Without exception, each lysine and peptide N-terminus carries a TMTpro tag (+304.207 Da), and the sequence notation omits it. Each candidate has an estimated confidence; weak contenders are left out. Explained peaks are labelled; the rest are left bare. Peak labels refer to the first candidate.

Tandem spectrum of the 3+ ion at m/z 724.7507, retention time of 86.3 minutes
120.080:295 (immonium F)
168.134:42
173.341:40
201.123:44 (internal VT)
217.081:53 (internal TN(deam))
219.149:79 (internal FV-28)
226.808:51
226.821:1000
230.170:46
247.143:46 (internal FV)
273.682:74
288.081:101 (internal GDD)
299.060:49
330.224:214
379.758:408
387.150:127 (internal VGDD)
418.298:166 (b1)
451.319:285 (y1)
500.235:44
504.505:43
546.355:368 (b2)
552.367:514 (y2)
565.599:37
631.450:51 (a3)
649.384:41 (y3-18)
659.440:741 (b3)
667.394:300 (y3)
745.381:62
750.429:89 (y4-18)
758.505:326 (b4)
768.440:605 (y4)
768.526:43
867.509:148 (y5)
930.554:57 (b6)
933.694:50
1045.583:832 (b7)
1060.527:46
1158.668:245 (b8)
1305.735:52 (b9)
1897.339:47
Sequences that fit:
1) IQLVGDDLFVTN(deam)TK (99%)
Formula: C86[13C]14H164N18[15N]4O30 | Calculated mass: 2171.2335 Da | Bonds covered: 12 of 13 | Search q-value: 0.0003 | Precursor neutral mass: 2171.230 Da

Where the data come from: The protease used was trypsin. The peptides were measured on Orbitrap Fusion Lumos.